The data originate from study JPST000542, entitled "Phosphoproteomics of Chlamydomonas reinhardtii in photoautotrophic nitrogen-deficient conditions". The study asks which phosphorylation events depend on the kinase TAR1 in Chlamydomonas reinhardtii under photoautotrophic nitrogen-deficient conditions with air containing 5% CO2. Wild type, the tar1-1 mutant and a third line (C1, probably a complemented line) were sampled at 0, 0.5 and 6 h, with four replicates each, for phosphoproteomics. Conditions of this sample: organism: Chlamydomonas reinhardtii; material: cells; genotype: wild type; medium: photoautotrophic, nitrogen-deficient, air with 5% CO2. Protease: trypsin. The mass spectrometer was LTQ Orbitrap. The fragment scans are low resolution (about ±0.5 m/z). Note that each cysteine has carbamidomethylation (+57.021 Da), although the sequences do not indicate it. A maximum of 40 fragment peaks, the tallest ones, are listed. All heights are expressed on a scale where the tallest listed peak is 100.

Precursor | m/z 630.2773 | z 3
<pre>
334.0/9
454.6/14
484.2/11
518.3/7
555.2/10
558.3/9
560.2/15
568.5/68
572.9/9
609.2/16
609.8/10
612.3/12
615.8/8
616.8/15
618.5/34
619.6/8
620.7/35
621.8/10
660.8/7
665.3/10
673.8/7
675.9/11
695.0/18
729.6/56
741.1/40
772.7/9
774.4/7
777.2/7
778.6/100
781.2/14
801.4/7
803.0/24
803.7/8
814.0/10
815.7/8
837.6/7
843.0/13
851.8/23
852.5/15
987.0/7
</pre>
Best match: GEM[+15.9949]PETLQGWKPY[+79.9663]EK
P(correct): 0.60
Close rivals: GEM[+15.9949]PET[+79.9663]LQGWKPYEK, probability 0.35
Neutral mass: 1887.810 Da
Peak annotations (first sequence):
m/z 558.3: y8^2
m/z 665.3: y10^2
m/z 729.6: y11^2
m/z 778.6: y12^2
m/z 851.8: y13^2
m/z 568.5: y13^3
m/z 334.0: b3
m/z 560.2: b5
m/z 774.4: b7
m/z 843.0: y13-H2O^2